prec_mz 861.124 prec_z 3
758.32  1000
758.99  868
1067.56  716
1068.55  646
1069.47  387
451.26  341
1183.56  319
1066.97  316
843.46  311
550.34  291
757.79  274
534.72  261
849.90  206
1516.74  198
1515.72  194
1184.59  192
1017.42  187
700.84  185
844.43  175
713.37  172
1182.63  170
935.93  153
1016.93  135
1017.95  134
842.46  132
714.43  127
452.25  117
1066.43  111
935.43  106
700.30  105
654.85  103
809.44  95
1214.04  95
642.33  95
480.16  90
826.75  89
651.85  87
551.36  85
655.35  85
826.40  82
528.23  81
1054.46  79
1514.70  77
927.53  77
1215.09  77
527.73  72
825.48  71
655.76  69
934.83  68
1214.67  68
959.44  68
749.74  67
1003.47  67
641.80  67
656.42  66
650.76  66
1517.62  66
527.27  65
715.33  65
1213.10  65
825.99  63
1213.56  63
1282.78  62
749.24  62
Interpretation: (tmtpro)-GVGHSTPISC(cam)VDPQEYVK(tmtpro) (99%)
Modified residues: a TMTpro tag on the N-terminus, carbamidomethylation on C10 and a TMTpro tag on K18; Elemental formula: C101[13C]14H183N25[15N]4O35S; Monoisotopic mass: 2580.3503 Da; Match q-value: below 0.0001; Protein match: Putative secreted tripeptidylaminopeptidase (KY5_0355c, A0A291Q1H4)
Peak identities:
758.32  1000 b12²⁺
758.99  868 ?
1067.56  716 y6
1068.55  646 ?
1069.47  387 ?
451.26  341 y1
1183.56  319 ?
1066.97  316 ?
843.46  311 b6
550.34  291 y2
757.79  274 ?
534.72  261 y6²⁺
849.90  206 ?
1516.74  198 ?
1515.72  194 ?
1184.59  192 ?
1017.42  187 ?
700.84  185 b11²⁺
844.43  175 b6 isotope
713.37  172 y3
1182.63  170 y7
935.93  153 ?
1016.93  135 b16²⁺
1017.95  134 ?
842.46  132 y4
714.43  127 ?
452.25  117 y1 isotope
1066.43  111 b17²⁺
935.43  106 b15²⁺
700.30  105 ?
654.85  103 ?
809.44  95 ?
1214.04  95 ?
642.33  95 ?
480.16  90 ?
826.75  89 ?
651.85  87 ?
551.36  85 y2 isotope
655.35  85 b4
826.40  82 ?
528.23  81 ?
1054.46  79 ?
1514.70  77 b12
927.53  77 ?
1215.09  77 ?
527.73  72 ?
825.48  71 ?
655.76  69 ?
934.83  68 ?
1214.67  68 ?
959.44  68 ?
749.74  67 ?
1003.47  67 ?
641.80  67 ?
656.42  66 ?
650.76  66 b10²⁺
1517.62  66 ?
527.27  65 b8²⁺
715.33  65 ?
1213.10  65 ?
825.99  63 ?
1213.56  63 ?
1282.78  62 ?
749.24  62 ?

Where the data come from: The biological material was derived from Streptomyces formicae. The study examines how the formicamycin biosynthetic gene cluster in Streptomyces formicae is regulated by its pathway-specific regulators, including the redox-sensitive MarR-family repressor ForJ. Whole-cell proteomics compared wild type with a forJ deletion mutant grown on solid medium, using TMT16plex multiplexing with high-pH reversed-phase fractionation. Experimental condition: material: whole-cell biomass; medium: SFM agar; time: 5 days growth. Protein digestion was performed with trypsin. Measured on Orbitrap Eclipse (CID). MS2 resolution: low (0.5 m/z tolerance).